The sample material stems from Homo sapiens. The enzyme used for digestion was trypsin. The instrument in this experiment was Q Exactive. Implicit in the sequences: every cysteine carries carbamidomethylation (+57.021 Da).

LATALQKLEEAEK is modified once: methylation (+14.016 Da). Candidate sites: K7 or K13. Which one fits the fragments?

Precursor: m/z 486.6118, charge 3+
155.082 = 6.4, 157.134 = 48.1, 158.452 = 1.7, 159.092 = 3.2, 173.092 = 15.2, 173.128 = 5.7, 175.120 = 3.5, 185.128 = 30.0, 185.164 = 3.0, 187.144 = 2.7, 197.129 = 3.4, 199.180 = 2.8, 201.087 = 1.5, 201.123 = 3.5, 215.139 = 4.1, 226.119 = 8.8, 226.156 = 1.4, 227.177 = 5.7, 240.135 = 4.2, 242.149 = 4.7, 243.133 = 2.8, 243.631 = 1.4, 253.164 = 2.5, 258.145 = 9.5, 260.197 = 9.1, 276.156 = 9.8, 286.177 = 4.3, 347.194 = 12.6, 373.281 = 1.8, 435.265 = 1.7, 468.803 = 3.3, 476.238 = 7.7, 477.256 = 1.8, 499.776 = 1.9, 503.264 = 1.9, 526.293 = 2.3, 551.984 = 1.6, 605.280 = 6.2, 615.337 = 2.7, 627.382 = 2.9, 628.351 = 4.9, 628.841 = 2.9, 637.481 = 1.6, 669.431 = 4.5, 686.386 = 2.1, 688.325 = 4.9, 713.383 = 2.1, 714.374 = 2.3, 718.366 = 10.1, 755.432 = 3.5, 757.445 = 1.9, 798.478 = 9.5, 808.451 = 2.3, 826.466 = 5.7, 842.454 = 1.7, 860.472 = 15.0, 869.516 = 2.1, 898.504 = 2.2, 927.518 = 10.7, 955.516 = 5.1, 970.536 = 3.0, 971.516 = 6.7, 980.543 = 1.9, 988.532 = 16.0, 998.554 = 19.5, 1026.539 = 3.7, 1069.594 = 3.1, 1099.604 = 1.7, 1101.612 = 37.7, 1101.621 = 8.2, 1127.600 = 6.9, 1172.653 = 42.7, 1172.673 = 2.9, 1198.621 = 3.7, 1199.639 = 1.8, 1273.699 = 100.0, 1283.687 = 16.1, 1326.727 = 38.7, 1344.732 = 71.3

The modified residue is K7: LATALQK(me)LEEAEK. Compatible with y(2) at 276.156, y(3) at 347.194 and y(6) at 718.366: K7. Not compatible: K13.

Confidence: probable, 90%
Fragment matches:
ion	m/z
y(2)	276.16
y(3)	347.19
y(4)	476.24
y(5)	605.28
y(6)	718.37
y(7)	860.47
y(8)	988.53
y(9)	1101.61
y(10)	1172.65
y(11)	1273.70
y(12)	1344.73
b(2)	185.13
b(3)	286.18
y(2)-H2O	258.15
y(7)-H2O	842.45
y(8)-H2O	970.54
y(8)-NH3	971.52
y(11)-H2O 2+	628.35
y(11)-NH3 2+	628.84
y(12)-H2O	1326.73
a(2)	157.13
int AT-H2O	155.08
int AT	173.09
int EA	201.09
int LE-CO	215.14
int LQ	242.15
int LE	243.13